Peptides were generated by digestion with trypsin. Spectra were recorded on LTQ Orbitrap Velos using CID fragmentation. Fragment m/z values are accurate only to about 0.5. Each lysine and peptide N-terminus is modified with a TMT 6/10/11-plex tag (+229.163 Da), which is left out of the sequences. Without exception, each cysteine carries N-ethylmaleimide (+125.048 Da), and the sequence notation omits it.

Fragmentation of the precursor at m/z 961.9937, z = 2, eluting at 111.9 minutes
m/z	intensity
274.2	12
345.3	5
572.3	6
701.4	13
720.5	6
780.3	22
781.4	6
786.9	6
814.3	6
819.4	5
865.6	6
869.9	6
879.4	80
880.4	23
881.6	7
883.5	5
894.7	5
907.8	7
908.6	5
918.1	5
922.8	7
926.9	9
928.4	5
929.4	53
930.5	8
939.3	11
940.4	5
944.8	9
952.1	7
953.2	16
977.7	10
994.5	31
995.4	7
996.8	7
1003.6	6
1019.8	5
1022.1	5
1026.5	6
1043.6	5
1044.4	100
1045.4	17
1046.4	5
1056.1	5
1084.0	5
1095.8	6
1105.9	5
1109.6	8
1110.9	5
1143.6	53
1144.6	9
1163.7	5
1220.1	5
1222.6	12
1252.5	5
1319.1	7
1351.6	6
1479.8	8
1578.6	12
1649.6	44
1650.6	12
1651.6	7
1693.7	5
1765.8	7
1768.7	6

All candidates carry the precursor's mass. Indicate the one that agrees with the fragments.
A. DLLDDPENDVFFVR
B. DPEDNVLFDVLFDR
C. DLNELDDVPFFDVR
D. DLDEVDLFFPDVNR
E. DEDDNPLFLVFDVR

Option C: DLNELDDVPFFDVR. Number of matched b and y ions: 4 for A, 2 for B, 16 for C, 3 for D and 6 for E.

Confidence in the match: 0.99
What each peak is:
274.2,y2
572.3,b3
701.4,b4
780.3,y6
781.4,y6 13C
814.3,b5
879.4,y7
880.4,y7 13C
929.4,b6
930.5,b6 13C
953.2,p-H2O++
994.5,y8
995.4,y8 13C
1026.5,b7-H2O
1044.4,b7
1045.4,b7 13C
1109.6,y9
1143.6,b8
1144.6,b8 13C
1222.6,y10
1351.6,y11
1578.6,y13
1649.6,b12
1650.6,b12 13C